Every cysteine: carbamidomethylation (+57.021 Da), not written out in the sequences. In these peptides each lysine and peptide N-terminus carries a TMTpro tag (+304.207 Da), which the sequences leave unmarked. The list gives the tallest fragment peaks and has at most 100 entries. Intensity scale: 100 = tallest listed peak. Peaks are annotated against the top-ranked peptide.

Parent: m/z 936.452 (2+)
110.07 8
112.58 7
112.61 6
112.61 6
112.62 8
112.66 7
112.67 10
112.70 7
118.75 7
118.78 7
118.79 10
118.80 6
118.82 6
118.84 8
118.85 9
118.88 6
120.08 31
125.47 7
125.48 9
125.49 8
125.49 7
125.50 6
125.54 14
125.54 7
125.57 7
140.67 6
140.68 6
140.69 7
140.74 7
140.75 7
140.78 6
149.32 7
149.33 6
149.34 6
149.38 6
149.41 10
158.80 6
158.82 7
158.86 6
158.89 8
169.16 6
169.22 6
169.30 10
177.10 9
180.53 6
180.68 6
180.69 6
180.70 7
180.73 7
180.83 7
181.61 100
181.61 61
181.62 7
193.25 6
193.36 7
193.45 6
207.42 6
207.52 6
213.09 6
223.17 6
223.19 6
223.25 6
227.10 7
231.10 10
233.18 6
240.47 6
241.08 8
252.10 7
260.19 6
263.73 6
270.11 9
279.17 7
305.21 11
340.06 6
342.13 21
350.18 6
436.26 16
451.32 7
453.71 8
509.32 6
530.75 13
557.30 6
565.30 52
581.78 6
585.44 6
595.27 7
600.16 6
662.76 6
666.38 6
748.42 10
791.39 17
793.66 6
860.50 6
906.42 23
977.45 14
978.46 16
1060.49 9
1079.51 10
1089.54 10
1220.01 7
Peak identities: 120.08 [immonium F], 279.17 [y_2], 305.21 [cleaved tag], 436.26 [b_1], 565.30 [b_2], 791.39 [b_4], 906.42 [b_5], 977.45 [b_6], 978.46 [b_6 M+1], 1060.49 [b_7-H2O]
Candidates:
1. MEPEDATEEISGFL [probable, 90%]
Share of listed intensity explained: 20%
Bonds covered: 6 of 13
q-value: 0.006
Organism: Homo sapiens
Order taken from the database: P3-E4, T7-G12, F13-L14

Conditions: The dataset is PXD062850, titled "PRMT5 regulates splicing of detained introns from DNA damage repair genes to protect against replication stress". Organism(s): Homo sapiens. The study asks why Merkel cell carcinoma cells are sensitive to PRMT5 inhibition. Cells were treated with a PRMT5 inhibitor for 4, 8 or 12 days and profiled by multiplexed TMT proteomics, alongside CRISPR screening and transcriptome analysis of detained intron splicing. Conditions of this sample: material: Merkel cell carcinoma cells. For digestion, trypsin was used. Precursors were fragmented using HCD; instrument: Orbitrap Eclipse.